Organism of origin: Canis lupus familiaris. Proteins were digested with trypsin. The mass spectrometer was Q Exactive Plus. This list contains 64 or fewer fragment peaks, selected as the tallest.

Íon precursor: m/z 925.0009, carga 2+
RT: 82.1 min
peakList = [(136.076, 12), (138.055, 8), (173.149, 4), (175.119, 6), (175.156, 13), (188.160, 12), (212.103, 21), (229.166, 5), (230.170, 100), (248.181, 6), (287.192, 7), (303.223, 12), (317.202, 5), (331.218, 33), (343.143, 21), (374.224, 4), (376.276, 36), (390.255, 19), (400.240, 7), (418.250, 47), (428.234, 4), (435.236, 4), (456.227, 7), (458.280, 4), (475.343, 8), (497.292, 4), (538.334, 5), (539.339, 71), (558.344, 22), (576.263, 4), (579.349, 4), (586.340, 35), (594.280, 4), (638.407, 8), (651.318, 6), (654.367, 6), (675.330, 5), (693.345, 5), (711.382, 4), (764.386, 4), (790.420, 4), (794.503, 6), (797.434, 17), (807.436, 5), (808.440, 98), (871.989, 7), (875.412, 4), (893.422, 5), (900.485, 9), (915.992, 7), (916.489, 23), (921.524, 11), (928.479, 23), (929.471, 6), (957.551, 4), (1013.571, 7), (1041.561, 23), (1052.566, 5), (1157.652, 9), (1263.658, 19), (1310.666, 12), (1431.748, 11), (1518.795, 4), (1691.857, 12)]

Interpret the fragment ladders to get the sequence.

Taking the precursor at m/z 925.0009 with its charge of 2+, we get a neutral mass of 1847.987 Da.

From the C-terminus, the y series, with water plus one proton (19.018) as its origin:
y1 376.276: +357.258 = K(+229.16)
y2 539.339: +163.063 = Y
y3 654.367: +115.028 = D
y4 711.382: +57.015 = G
y5 808.440: +97.058 = P
y6 921.524: +113.084 = L/I
y7 1052.566: +131.042 = M
y9 1263.658: +211.092 = a gap that may be N + P (this step gives no order)
y11 1431.748: +168.090 = a gap that may be A + P (this step gives no order)
y12 1518.795: +87.047 = S
What remains between the final y ion and the whole peptide (MH+)? 330.20 = T with the terminal +229.16

b-ion ladder, read starting at the N-terminus, from a single proton (1.007):
b1 331.218: +330.211 = T with the terminal +229.16
b2 418.250: +87.032 = S
b4 586.340: +168.090 = a gap that may be A + P (this step gives no order)
b6 797.434: +211.094 = a gap that may be N + P (this step gives no order)
b7 928.479: +131.045 = M
b8 1041.561: +113.082 = L/I
b? 1310.666: +269.105 = residues left unassigned
What is left from the last b ion to MH+ less water: 520.32 = a gap that may be K(+229.16) + Y (this step gives no order)

So far the sequence reads [TMT6plex]-TS[168.090][211.094]MLPGDYK[TMT6plex], with masses in place of the unread parts. Any L could be I.

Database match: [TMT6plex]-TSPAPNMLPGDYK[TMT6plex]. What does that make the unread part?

PA weighs 168.090, for the gap of 168.090.
PN weighs 211.096, for the gap of 211.094.
Peptide mass: 1847.986 Da (calculated).

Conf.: 99%
Fragment annotation: 136.076 (Y immonium); 212.103 (int(PN)); 230.170 (tag ion); 303.223 (a1); 331.218 (b1); 343.143 (int(PNM)); 376.276 (y1); 390.255 (a2); 400.240 (b2-H2O); 418.250 (b2); 456.227 (int(PNML)); 497.292 (b3-H2O); 539.339 (y2); 558.344 (a4); 586.340 (b4); 654.367 (y3); 711.382 (y4); 797.434 (b6); 808.440 (y5); 900.485 (a7); 915.992 (prec-H2O(2+)); 916.489 (prec-NH3(2+)); 921.524 (y6); 928.479 (b7); 1013.571 (a8); 1041.561 (b8); 1052.566 (y7); 1263.658 (y9); 1310.666 (b11); 1431.748 (y11); 1518.795 (y12)